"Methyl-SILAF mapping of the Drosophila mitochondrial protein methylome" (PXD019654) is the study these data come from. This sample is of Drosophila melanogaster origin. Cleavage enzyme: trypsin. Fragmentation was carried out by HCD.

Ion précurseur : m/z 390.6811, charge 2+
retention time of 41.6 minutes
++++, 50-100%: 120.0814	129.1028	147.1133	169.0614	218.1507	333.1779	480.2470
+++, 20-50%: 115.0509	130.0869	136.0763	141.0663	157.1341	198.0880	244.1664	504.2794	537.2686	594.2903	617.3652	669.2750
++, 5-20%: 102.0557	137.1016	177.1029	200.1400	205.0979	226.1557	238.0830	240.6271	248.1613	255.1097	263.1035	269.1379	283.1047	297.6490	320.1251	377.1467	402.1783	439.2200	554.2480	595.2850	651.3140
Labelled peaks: y(1)+ +K 147.1133, y(2)+ +A 218.1507, y(3)+ +D 333.1779, y(4)+ +F 480.2470, y(4)++ 240.6271, y(5)+ +G 537.2686, y(5)++ 269.1379, y(6)+ +G 594.2903, y(6)++ 297.6490, y(7)+ +G 651.3140, y(1)-H2O+ 129.1028, y(1)-NH3+ 130.0869, y(2)-H2O+ 200.1400, b(2)-H2O+ 169.0614, b(4)-H2O+ 283.1047, a(1)+ 102.0557, internal-GG 115.0509, internal-GF-CO 177.1029, internal-GF 205.0979, internal-FD 263.1035, internal-GFD 320.1251, internal-GGFD 377.1467, Imm-F 120.0814
Rank 1: EGGGFDAK
Assignment confidence: near certain, 99%
Modified residues: none | Calculated mass: 779.3450 Da | Mass error: +3.4 ppm | Bonds covered: 7 of 7 | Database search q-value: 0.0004 | Stretches of unproven order: none